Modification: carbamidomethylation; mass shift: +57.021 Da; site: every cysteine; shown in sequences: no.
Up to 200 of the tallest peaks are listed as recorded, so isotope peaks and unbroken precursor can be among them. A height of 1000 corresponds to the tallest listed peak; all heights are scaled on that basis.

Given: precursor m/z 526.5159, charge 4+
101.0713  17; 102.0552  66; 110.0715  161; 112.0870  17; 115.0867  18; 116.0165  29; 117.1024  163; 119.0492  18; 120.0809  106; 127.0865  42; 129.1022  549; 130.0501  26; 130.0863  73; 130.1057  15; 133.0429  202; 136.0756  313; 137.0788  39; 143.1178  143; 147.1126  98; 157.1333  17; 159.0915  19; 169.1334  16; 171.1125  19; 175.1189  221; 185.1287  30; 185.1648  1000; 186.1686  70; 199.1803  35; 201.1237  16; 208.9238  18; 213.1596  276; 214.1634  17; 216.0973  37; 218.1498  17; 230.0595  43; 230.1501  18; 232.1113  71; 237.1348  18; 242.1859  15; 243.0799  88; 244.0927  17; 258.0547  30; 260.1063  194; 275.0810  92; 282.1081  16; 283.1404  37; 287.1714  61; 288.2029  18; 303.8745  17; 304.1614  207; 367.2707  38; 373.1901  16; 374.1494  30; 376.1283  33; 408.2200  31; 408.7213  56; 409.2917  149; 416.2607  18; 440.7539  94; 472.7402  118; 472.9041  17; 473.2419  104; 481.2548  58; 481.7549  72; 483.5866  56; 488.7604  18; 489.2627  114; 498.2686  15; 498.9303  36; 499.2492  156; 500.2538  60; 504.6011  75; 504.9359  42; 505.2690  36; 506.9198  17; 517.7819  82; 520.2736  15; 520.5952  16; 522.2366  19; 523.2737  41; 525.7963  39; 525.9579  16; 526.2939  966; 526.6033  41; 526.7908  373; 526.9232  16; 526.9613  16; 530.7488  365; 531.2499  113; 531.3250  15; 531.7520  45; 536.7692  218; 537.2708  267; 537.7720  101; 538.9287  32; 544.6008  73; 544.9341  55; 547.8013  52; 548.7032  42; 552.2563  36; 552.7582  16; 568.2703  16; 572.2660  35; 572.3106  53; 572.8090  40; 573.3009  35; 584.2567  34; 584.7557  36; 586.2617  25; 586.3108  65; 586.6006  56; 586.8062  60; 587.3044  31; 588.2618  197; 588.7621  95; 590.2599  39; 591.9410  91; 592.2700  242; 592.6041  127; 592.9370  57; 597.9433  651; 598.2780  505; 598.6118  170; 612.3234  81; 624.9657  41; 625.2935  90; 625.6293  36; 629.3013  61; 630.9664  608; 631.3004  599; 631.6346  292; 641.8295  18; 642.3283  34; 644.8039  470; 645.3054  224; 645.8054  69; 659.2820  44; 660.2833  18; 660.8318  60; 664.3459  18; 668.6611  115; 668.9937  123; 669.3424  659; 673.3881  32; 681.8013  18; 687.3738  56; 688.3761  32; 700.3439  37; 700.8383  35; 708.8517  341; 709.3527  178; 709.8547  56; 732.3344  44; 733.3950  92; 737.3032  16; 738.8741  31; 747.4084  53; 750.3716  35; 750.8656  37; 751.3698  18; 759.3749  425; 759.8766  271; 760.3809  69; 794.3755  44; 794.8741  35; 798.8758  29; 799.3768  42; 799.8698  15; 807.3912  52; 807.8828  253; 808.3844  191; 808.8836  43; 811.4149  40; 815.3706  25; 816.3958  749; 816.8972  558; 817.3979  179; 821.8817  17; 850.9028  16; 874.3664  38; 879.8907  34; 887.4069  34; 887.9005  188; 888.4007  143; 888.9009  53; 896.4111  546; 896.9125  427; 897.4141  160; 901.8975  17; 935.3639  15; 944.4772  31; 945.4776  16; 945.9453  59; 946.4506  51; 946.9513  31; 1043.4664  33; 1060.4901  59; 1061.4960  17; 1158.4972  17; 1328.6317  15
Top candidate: VIVCNTKLDNNWGREER, 0.99
Mods: only the fixed ones; Molecular formula: C88H143N29O29S; Theoretical neutral mass: 2102.0327 Da; Precursor mass error: +0.8 ppm; Cleavages seen: 11 of 16; From protein: Galectin-3 (LGALS3, P17931); Residues: 170-186; Organism: Homo sapiens
Fragment assignments: 175.1189 is y1 | 304.1614 is y2 | 1060.4901 is y8 | 530.7488 is y8(2+) | 588.2618 is y9(2+) | 644.8039 is y10(2+) | 708.8517 is y11(2+) | 472.9041 is y11(3+) | 759.3749 is y12(2+) | 816.3958 is y13(2+) | 544.6008 is y13(3+) | 896.4111 is y14(2+) | 597.9433 is y14(3+) | 945.9453 is y15(2+) | 630.9664 is y15(3+) | 668.6611 is y16(3+) | 213.1596 is b2 | 629.3013 is y5-NH3 | 815.3706 is y6-NH3 | 1043.4664 is y8-NH3 | 522.2366 is y8-NH3(2+) | 1158.4972 is y9-NH3 | 700.3439 is y11-NH3(2+) | 750.3716 is y12-H2O(2+) | 750.8656 is y12-NH3(2+) | 807.3912 is y13-H2O(2+) | 807.8828 is y13-NH3(2+) | 887.4069 is y14-H2O(2+) | 887.9005 is y14-NH3(2+) | 669.3424 is b6-H2O | 185.1648 is a2 | 216.0973 is int(NT) | 230.1501 is int(TK) | 232.1113 is int(VC-CO) | 242.1859 is int(KL) | 260.1063 is int(VC) | 275.0810 is int(CN) | 373.1901 is int(IVC) | 374.1494 is int(VCN) | 376.1283 is int(CNT) | 102.0552 is immonium E | 112.0870 is immonium R-NH3 | 133.0429 is immonium C(cam) | 159.0915 is immonium W | 186.1686 is a2 iso1 | 214.1634 is b2 iso1 | 531.2499 is y8(2+) iso1 | 531.7520 is y8(2+) iso2 | 544.9341 is y13(3+) iso1 | 588.7621 is y9(2+) iso1 | 598.2780 is y14(3+) iso1 | 598.6118 is y14(3+) iso2 | 631.3004 is y15(3+) iso1 | 631.6346 is y15(3+) iso2 | 645.3054 is y10(2+) iso1 | 645.8054 is y10(2+) iso2 | 668.9937 is y16(3+) iso1 | 709.3527 is y11(2+) iso1 | 709.8547 is y11(2+) iso2 | 751.3698 is y12-NH3(2+) iso1 | 759.8766 is y12(2+) iso1 | 760.3809 is y12(2+) iso2 | 808.3844 is y13-NH3(2+) iso1 | 808.8836 is y13-NH3(2+) iso2 | 816.8972 is y13(2+) iso1 | 817.3979 is y13(2+) iso2 | 888.4007 is y14-NH3(2+) iso1 | 888.9009 is y14-NH3(2+) iso2 | 896.9125 is y14(2+) iso1 | 897.4141 is y14(2+) iso2 | 946.4506 is y15(2+) iso1 | 946.9513 is y15(2+) iso2 | 1061.4960 is y8 iso1

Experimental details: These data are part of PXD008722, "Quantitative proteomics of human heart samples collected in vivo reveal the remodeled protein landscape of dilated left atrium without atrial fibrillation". The analysed material came from Homo sapiens. The sample: material: right atrium biopsy; clinical group: mitral valve regurgitation; fraction: 6. Cleavage enzyme: trypsin. Fragmentation: HCD; instrument: Q Exactive.